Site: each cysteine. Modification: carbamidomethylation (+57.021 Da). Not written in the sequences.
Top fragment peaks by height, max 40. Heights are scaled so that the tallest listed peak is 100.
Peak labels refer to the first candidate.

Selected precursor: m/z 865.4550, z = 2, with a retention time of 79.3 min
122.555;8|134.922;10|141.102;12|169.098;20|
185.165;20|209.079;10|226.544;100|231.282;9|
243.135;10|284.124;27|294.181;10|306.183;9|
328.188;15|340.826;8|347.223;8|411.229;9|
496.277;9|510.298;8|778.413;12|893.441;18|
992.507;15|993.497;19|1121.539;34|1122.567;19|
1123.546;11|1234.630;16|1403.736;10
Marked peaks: 185.17 [a2], 284.12 [internal DPA], 294.18 [y2], 328.19 [b3], 496.28 [b5], 778.41 [y7], 893.44 [y8], 992.51 [y9], 1121.54 [y10], 1234.63 [y11]
Peptide: VIDPAIEVDGDNVVFK
Assignment confidence: probable
Alternative assignments: none found
Modifications: none
Error: +1.2 ppm
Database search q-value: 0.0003
From protein: Peptide/nickel transport system substrate-binding protein (SAMN02745226_00292, A0A1M7RX60)
Position in protein: 179-194
Protein's organism: Fervidobacterium gondwanense
Precursor neutral mass: 1728.895 Da
Order not shown by the fragments: V1-D3, P4-A5, G10-V14, F15-K16

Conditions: The specimen is from Fervidobacterium gondwanense DSM 13020. Conditions of this sample: strain: DSM 13020; genome: CP126501. Cleavage enzyme: trypsin. Analysis was carried out on Orbitrap Exploris 480.